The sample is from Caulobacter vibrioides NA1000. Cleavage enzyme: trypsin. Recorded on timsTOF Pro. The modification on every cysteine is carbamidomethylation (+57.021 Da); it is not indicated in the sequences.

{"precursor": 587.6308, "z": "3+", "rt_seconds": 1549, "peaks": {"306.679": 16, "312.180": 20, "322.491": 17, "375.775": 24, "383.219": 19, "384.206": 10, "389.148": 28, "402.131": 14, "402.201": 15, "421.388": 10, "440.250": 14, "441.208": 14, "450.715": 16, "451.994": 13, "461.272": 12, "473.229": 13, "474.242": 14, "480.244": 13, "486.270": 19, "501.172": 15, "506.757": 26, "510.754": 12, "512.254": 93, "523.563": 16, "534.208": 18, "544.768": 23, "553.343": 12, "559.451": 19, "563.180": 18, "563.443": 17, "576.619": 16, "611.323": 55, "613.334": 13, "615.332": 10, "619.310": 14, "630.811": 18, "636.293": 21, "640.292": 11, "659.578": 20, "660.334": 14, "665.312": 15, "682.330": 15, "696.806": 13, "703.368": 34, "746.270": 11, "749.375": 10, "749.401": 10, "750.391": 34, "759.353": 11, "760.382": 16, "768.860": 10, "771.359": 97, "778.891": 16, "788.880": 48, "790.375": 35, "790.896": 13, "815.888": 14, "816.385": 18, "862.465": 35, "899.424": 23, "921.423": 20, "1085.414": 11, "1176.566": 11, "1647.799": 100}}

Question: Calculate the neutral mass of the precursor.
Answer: 1759.871 Da = 3 × (m/z − 1.00728).

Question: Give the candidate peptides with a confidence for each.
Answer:
  LAGDKTYLQCVEAHR: 0.99

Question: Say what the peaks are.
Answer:
312.180 y2
383.219 y3
512.254 y4
611.323 y5
771.359 y6
899.424 y7
506.757 y8++
760.382 y12++
788.880 y13++
1647.799 y14
749.375 b7
862.465 b8
441.208 y7-H2O++
815.888 y14-NH3++
389.148 int CVE
402.201 int GDKT
816.385 y14-NH3++ M+1

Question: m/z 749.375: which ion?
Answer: Ion b7 is the peak at m/z 749.375: the first 7 residues (LAGDKTY), charge 1+.

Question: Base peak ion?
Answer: m/z 1647.799: y14, the last 14 residues (AGDKTYLQCVEAHR), charge 1+.

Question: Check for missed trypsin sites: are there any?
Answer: Uncut after K5; total 1.

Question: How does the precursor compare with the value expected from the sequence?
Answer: The m/z should be 587.6298 in theory, so the error is +1.7 ppm.